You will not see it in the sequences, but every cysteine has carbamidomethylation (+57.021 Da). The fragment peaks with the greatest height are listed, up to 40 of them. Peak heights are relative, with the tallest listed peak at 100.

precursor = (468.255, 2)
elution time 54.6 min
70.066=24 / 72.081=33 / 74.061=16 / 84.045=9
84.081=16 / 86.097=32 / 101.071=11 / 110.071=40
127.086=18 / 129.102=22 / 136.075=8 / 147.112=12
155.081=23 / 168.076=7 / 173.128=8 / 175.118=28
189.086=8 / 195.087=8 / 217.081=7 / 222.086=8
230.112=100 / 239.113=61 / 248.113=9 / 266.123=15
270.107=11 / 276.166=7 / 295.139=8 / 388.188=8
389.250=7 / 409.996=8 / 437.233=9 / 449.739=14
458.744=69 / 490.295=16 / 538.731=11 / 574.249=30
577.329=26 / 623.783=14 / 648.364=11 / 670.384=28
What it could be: {"QGTASTLTR selected as M+1": 0.90}
Molecular formula: C37H67N13O15; Monoisotopic mass: 933.4880 Da; Cleavages seen: 6 of 8
Peaks accounted for: 230.112 int(GTA), 458.744 parent-18^2, 86.097 immonium L/I, 175.118 y1, 577.329 y5, 490.295 y4, 74.061 immonium T, 270.107 b3-17, 648.364 y6, 101.071 a1, 84.045 immonium Q-17, 168.076 b2-18, 389.250 y3, 276.166 y2

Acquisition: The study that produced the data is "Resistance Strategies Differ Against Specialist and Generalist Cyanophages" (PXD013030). The sample: organism: Synechococcus; treatment: cyanophage infection. Peptides were generated by digestion with trypsin. Instrument used: Q Exactive. Fragmentation used: HCD.